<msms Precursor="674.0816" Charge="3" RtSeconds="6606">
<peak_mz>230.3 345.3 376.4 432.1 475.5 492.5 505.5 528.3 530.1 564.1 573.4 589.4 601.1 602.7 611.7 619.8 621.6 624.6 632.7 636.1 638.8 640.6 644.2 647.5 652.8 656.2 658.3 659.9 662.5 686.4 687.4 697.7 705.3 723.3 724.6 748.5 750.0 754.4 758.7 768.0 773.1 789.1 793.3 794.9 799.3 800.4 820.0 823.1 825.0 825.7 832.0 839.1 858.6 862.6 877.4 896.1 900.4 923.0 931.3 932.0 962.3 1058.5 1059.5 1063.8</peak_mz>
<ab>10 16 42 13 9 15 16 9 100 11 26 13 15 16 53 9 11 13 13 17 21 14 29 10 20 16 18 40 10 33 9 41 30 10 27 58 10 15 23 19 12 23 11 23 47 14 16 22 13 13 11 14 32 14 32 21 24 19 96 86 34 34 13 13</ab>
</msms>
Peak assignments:
345.3,b1
376.4,y1
530.1,y5(2+) or b7(2+)
573.4,b3
611.7,y6(2+)
686.4,b4
687.4,b4 isotope
724.6,y8(2+)
758.7,b9(2+)
789.1,y9(2+)
799.3,b5
800.4,b5 isotope
823.1,b10(2+)
862.6,y3
962.3,b6
1058.5,y5
Peptide call: (+229.16)-DVELLYPVK(+229.16)EK(+229.16) - 99%
Elemental formula: C86[13C]12H161N16[15N]3O25; Error: +0.3 ppm; Cleavages seen: 9 of 10; Species: Homo sapiens; Residues whose order the peaks leave open: P7-V8

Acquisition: The sample was taken from Homo sapiens. The sample: run type: fraction series; material: hiPSC-derived pancreatic endocrine cells and adult pancreatic islets (mixed in TMT pool); extract: basic pH reversed-phase peptide fraction. The proteins were cleaved with trypsin. Instrument: Orbitrap Fusion; fragmentation: CID. Fragment m/z values are accurate only to about 0.5.